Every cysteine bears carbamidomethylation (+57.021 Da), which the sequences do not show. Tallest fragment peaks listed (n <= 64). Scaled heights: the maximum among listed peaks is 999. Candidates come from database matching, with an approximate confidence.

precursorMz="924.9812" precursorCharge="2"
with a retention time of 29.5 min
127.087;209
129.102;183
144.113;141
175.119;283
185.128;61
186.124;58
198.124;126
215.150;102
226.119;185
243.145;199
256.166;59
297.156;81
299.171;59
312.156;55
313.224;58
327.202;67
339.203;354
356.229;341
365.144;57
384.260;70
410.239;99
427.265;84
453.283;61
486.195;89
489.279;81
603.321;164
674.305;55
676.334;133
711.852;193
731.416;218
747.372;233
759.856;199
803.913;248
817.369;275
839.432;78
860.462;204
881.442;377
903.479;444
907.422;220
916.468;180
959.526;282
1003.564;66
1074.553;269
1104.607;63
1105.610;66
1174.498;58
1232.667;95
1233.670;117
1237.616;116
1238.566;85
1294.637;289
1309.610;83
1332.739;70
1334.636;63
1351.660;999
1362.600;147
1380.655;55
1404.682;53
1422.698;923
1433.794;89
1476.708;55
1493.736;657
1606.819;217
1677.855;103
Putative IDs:
1. (carb)-KALAAGGYDVEKNNSRI - 0.99
Modified residues: carbamylation on the N-terminus
Molecular formula: C78H129N25O27
Theoretical neutral mass: 1847.9490 Da
Mass error: -0.6 ppm
Protein match: Histone H1.5 (H1-5, P16401)
Taxon: Homo sapiens
Neutral mass: 1847.948 Da
Order not fixed by the main ion series: N14-I17
Peak identities:
m/z 1351.66: y12+
m/z 1422.70: y13+
m/z 1493.74: y14+
m/z 339.20: b3-NH3+
m/z 356.23: b3+
m/z 1294.64: y11+
m/z 959.53: y8+
m/z 1074.55: y9+
m/z 803.91: y15++
m/z 747.37: y14++
m/z 731.42: y6+
m/z 1606.82: y15+
m/z 860.46: y7+
m/z 243.15: b2+
m/z 711.85: y13++
m/z 226.12: b2-NH3+
m/z 916.47: p-NH3++
m/z 603.32: y5+
m/z 144.11: a1+
m/z 676.33: y12++
m/z 1237.62: y10+
m/z 1677.86: y16+
m/z 215.15: a2+
m/z 410.24: b4-NH3+
m/z 427.27: b4+
m/z 489.28: y4+
m/z 839.43: y16++
m/z 327.20: ALAA internal
m/z 1334.64: y12-NH3+
m/z 185.13: AL internal
m/z 256.17: ALA internal
m/z 1476.71: y14-NH3+
m/z 1404.68: y13-H2O+

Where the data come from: Source organism: Homo sapiens. Recorded for this sample: clinical group: histologically normal; time: adult; material: natural killer cells; extract: basic reversed-phase peptide fractionation; method: basic reversed-phase fractionation, LTQ Orbitrap Elite; fraction: 21. The fragmentation method was HCD.